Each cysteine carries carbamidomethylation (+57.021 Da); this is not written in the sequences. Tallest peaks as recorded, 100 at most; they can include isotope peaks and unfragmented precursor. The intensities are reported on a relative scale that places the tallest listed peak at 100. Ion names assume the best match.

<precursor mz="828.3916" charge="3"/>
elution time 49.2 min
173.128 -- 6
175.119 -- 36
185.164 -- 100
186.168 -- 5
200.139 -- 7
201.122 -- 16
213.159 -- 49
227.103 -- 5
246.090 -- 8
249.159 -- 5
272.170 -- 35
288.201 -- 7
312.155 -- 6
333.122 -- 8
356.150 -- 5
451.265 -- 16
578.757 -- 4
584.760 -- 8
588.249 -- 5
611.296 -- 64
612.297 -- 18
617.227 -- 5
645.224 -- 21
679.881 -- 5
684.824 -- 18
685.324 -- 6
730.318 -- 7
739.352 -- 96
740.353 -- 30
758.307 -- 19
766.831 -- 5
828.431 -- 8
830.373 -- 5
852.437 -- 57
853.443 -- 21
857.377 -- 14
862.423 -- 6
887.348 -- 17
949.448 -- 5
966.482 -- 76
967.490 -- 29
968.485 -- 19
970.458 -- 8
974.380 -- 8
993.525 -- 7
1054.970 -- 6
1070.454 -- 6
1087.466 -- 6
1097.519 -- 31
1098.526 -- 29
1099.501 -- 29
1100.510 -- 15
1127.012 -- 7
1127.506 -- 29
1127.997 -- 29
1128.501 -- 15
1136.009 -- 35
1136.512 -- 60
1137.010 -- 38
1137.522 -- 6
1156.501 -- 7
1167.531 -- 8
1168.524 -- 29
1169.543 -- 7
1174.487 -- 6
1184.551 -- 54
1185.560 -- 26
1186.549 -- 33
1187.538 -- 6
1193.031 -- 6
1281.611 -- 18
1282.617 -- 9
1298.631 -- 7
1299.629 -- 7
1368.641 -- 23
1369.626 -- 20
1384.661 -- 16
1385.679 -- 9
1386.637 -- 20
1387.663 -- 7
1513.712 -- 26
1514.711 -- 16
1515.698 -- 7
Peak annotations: 175.119: y1; 288.201: y2; 451.265: y3; 611.296: y4; 739.352: y5; 852.437: y6; 966.482: y7; 1097.519: y8; 1184.551: y9; 1384.661: y11; 1513.712: y12; 1136.009: y18^2; 213.159: b2; 857.377: b7; 970.458: b8; 1099.501: b9; 1386.637: b12; 949.448: y7-17; 1167.531: y9-17; 1127.012: y18-18^2; 1127.506: y18-17^2; 1168.524: b10-18; 584.760: b10-18^2; 1281.611: b11-18; 1368.641: b12-18; 1369.626: b12-17; 684.824: b12-18^2; 185.164: a2; 173.128: internal-SL-28; 201.122: internal-SL; 246.090: internal-MN; 333.122: internal-SMN; 186.168: a2+i; 612.297: y4+i; 685.324: b12-18^2+i; 740.353: y5+i; 853.443: y6+i; 967.490: y7+i; 968.485: y7+2i; 1098.526: y8+i; 1100.510: b9+i; 1136.512: y18^2+i; 1137.010: y18^2+2i; 1137.522: y18^2+3i; 1185.560: y9+i; 1282.617: b11-18+i; 1514.711: y12+i
Possible sequences:
  VLYNDDHIESLSMNLQCYLR [very strong, 99%]
Monoisotopic mass: 2482.1621 Da; Mass error: -3.7 ppm; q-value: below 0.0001; Species: Nezara viridula; Observed mass: 2482.153 Da; Residues whose order the peaks leave open: V1-L2, Y3-H7, S10-L11

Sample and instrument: The sample comes from Nezara viridula. Proteins were subjected to digestion with trypsin. These spectra were measured on Q Exactive Plus.